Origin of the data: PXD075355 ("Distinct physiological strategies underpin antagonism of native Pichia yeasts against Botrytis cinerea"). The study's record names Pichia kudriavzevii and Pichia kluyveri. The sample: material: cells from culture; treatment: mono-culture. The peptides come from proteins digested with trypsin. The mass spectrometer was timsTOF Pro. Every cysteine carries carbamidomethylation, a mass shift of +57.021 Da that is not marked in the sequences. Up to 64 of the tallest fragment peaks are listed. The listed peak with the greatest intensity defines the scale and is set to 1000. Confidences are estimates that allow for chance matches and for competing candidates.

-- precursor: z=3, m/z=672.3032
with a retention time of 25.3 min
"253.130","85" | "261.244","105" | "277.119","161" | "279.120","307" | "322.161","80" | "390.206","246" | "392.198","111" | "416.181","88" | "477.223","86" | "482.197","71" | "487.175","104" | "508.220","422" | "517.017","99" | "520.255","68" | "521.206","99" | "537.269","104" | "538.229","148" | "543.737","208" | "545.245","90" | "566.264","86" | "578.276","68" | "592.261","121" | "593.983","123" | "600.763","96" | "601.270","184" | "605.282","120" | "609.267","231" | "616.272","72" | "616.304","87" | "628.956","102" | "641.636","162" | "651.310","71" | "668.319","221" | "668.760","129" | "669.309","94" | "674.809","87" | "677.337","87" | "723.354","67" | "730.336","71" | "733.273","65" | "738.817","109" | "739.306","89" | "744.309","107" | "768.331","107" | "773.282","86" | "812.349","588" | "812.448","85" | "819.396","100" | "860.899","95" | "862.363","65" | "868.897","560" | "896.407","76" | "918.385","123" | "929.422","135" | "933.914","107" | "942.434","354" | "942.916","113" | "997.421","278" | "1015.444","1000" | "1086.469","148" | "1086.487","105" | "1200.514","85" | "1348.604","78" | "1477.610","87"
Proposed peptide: MFLFEFNAPSDTSEDHK [near certain, 99%]
Modified residues: none
Theoretical neutral mass: 2013.8778 Da
Share of listed intensity explained: 57%
Bonds covered: 10 of 16
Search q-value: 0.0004
Species: Pichia kudriavzevii
Explained peaks:
m/z 416.181: y7^2+
m/z 918.385: y8 +S
m/z 1015.444: y9 +P
m/z 508.220: y9^2+
m/z 1086.469: y10 +A
m/z 543.737: y10^2+
m/z 1200.514: y11 +N
m/z 600.763: y11^2+
m/z 738.817: y13^2+ +EF
m/z 812.349: y14^2+ +F
m/z 868.897: y15^2+ +L
m/z 942.434: y16^2+ +F
m/z 279.120: b2 +MF
m/z 392.198: b3 +L
m/z 668.319: b5 +FE
m/z 929.422: b7 +FN
m/z 997.421: y9-H2O
m/z 933.914: y16-NH3^2+
m/z 277.119: internal FE
m/z 390.206: internal LFE
m/z 538.229: internal FEFN